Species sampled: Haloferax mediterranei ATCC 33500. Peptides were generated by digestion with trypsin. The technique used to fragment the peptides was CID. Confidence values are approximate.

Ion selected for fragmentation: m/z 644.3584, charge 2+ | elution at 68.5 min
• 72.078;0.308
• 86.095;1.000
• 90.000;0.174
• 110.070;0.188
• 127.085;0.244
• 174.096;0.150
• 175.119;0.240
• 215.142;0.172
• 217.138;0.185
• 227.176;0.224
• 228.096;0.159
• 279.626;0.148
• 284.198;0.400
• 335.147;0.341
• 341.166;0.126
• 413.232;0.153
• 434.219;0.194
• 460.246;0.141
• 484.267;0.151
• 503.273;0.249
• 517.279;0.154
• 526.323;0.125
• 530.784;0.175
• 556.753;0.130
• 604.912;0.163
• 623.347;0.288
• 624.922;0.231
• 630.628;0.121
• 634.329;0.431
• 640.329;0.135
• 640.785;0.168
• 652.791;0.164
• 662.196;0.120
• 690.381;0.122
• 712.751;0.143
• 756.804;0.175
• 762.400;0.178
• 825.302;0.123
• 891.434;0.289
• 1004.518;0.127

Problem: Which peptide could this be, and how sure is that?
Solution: LGLLEQSIVC[Carbamidomethyl]R, probability 0.99

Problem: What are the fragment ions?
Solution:
175.119 → y1 +R
335.147 → y2 +C[Carbamidomethyl]
434.219 → y3 +V
634.329 → y5 +SI
762.400 → y6 +Q
891.434 → y7 +E
1004.518 → y8 +L
284.198 → b3 +LGL
526.323 → b5 +LE
227.176 → internal LL
72.078 → Imm-V
86.095 → Imm-L/I

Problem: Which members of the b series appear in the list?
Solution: b3 and b5.